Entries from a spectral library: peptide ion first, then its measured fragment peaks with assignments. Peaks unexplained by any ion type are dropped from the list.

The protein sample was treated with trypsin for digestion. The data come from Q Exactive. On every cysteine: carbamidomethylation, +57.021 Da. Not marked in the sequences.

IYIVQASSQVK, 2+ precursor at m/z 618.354
86.10	92	imm L/I
101.07	6	imm Q
129.10	5	y1-18
136.08	50	imm Y
147.11	6	y1
185.16	14	IV-28 internal
213.16	5	IV internal
216.10	5	SQ internal
228.13	8	VQ internal
246.18	5	y2
249.16	100	a2
277.15	98	b2
341.22	6	IVQ internal
390.24	20	b3
461.27	16	y4
548.30	26	y5
729.39	17	y7-18
730.37	37	y7-17
747.40	42	y7
846.47	79	y8
959.55	55	y9
1122.61	10	y10
Confidence: confident, 99%

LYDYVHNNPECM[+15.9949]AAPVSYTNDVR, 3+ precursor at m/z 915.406
249.16	2	a2
274.19	10	y2
366.16	1	HNN internal
387.13	1	PEC internal
392.18	2	b3
767.37	2	y6
854.40	20	y7
953.48	3	y8
1019.46	13	b8
1033.50	3	y9-17
1050.52	100	y9
1121.55	9	y10
1192.60	6	y11
1245.55	5	b10
Confidence: confident, 99%

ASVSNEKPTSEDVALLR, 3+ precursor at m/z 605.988
159.08	4	b2
159.11	5	SV-28 internal
175.12	5	y1
187.11	4	SV internal
202.08	5	SN internal
240.13	11	b3-18
258.15	3	b3
331.12	4	SNE internal
401.29	4	y3
472.32	15	y4
530.21	2	PTSED internal
550.80	2	y10(2+)
571.39	14	y5
686.42	12	y6
815.47	4	y7
902.50	7	y8
1003.54	7	y9
1082.58	9	y10-18
1100.59	100	y10
1228.69	9	y11
1558.80	9	y14
Confidence: confident, 99%